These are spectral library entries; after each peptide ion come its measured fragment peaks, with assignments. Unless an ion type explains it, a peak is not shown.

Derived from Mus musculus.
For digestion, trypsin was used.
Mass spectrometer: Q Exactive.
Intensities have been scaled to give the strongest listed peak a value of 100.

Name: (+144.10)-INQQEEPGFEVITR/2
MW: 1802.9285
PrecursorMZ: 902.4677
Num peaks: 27
120.08 12 Imm-F
145.11 55 whole tag
158.09 10 y1-NH3
175.12 89 y1
230.20 12 a1
258.19 27 b1
259.14 14 y2-NH3
276.17 13 y2
302.15 12 internal PGF
372.24 22 b2
431.19 32 internal EPGF
472.30 11 a3
488.32 27 y4
500.30 38 b3
530.26 21 internal PGFEV
628.35 24 b4
643.34 12 internal PGFEVI
757.40 17 b5
886.44 13 b6
918.50 100 y8
1029.53 9 y9-H2O
1047.55 18 y9
1176.58 21 y10
1287.62 12 y11-NH3
1304.65 11 y11
1529.74 8 y13-NH3
1546.76 20 y13
Conf.: confident, 99%

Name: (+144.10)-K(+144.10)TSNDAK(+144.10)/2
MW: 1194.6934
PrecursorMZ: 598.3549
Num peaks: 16
145.11 5 whole tag
291.21 29 y1
362.25 100 y2
417.30 7 b1
417.73 8 b5++
477.28 11 y3
589.35 5 precursor-H2O++
589.84 7 precursor-NH3++
591.32 4 y4
678.35 5 y5
719.43 8 b4
761.39 9 y6-H2O
762.37 4 y6-NH3
779.40 16 y6
817.43 4 b5-NH3
834.46 59 b5
Conf.: confident, 99%

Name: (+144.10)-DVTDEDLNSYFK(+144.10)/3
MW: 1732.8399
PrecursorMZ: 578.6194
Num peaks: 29
102.06 4 Imm-E
120.08 23 Imm-F
136.08 35 Imm-Y
145.11 16 whole tag
184.07 3 internal NS-H2O
201.12 6 internal VT
202.08 4 internal NS
228.13 3 internal LN
245.08 4 internal DE
260.14 19 b1
291.21 65 y1
331.21 6 a2
359.20 19 b2
438.28 91 y2
442.24 10 b3-H2O
460.25 11 b3
557.27 6 b4-H2O
575.28 55 b4
601.35 23 y3
670.36 3 y4-H2O
688.38 21 y4
704.32 23 b5
784.41 3 y5-H2O
785.40 8 y5-NH3
801.34 7 b6-H2O
802.42 11 y5
819.35 100 b6
898.47 5 y6-NH3
932.43 8 b7
Conf.: confident, 99%